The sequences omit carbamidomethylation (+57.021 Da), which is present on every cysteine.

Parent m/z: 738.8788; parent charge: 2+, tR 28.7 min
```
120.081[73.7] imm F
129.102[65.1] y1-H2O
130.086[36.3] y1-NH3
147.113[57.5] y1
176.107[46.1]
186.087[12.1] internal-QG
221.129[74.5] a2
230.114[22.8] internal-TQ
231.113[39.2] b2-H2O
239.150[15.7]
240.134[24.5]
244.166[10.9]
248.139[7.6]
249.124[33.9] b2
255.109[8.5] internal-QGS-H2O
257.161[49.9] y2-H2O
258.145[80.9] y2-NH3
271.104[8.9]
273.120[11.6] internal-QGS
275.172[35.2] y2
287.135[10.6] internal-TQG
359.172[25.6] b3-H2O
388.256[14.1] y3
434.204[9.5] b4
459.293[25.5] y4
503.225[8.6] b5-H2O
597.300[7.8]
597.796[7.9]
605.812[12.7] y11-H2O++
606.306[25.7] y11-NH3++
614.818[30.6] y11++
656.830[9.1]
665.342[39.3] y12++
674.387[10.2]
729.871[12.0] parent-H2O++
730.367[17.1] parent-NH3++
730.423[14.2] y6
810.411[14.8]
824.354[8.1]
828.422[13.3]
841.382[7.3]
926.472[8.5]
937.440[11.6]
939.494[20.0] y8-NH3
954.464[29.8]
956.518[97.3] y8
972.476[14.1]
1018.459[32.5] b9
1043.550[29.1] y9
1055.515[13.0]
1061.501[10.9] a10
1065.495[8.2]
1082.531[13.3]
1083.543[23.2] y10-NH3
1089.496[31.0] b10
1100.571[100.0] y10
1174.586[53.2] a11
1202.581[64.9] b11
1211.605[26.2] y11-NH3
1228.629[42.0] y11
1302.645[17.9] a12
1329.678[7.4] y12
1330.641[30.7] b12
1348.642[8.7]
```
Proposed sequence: FTQGSPERDALQK (99%)
Modifications: none
Error: +4.2 ppm
Share of listed intensity explained: 83%
Bond coverage: 10 of 12
Protein: Delta-1-pyrroline-5-carboxylate dehydrogenase, mitochondrial (ALDH4A1, P30038)
Protein positions: 40-52
Taxon: Homo sapiens
Neutral mass: 1475.743 Da
Order taken from the database: P6-E7, R8-D9

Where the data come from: Sample: Homo sapiens. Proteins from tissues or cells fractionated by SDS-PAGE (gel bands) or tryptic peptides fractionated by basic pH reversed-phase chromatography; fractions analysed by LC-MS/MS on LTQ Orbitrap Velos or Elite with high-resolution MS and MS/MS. Note that fragmentation was by HCD.